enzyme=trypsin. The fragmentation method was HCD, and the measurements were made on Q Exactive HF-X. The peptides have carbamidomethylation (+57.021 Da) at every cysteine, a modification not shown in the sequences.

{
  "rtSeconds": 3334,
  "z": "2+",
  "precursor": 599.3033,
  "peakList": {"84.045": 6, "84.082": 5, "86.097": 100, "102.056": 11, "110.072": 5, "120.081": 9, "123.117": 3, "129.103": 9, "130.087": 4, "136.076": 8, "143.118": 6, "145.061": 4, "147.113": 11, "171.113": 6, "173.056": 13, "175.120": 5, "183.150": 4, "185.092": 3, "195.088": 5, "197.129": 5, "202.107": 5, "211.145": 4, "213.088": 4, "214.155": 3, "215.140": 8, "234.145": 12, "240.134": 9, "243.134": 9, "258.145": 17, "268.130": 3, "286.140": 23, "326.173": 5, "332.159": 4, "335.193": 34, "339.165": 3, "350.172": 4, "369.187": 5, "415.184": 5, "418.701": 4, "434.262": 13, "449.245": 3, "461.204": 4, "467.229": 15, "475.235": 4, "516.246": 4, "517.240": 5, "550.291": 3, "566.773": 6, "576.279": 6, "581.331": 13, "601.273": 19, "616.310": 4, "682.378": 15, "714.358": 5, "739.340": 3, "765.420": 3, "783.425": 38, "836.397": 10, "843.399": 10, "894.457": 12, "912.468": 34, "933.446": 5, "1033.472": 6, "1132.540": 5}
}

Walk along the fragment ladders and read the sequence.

In neutral form, the 2+ precursor at m/z 599.3033 has a mass of 1196.592 Da.

y series, read from the C-terminus, beginning at water plus a proton (19.018):
y1 147.113: +128.095 = K
y2 234.145: +87.032 = S
y3 335.193: +101.048 = T
y4 434.262: +99.069 = V
y5 581.331: +147.069 = F
y6 682.378: +101.047 = T
y7 783.425: +101.047 = T
y8 912.468: +129.043 = E
Difference between MH+ and the last y ion: 285.13 = a gap that may be E + R, or V + W (this step gives no order)

The b series is read from the N-terminus and starts from a proton (1.007):
b2 173.056: +172.049 = a gap that may be D + G (this step gives no order)
b3 286.140: +113.084 = L/I
b4 415.184: +129.044 = E

Reading, N- to C-terminus: [gap 172.049]LETTFVTSK (unresolved stretches are given as masses). L stands for leucine or isoleucine, which have the same mass.

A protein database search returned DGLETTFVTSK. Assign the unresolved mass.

Gap 172.049 -> DG (172.048)
Peptide mass: 1196.592 Da (calculated).

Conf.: very strong, 99%
Fragment ions: 84.045 [E-H2O immonium], 84.082 [K-NH3 immonium], 86.097 [L/I immonium], 102.056 [E immonium], 120.081 [F immonium], 129.103 [y1-H2O], 130.087 [y1-NH3], 143.118 [int(GL-CO)], 145.061 [a2], 147.113 [y1], 171.113 [int(GL)], 173.056 [b2], 215.140 [int(LE-CO)], 234.145 [y2], 243.134 [int(LE)], 258.145 [a3], 268.130 [b3-H2O], 286.140 [b3], 332.159 [int(TTF-H2O)], 335.193 [y3], 350.172 [int(TTF)], 415.184 [b4], 434.262 [y4], 581.331 [y5], 682.378 [y6], 765.420 [y7-H2O], 783.425 [y7], 894.457 [y8-H2O], 912.468 [y8]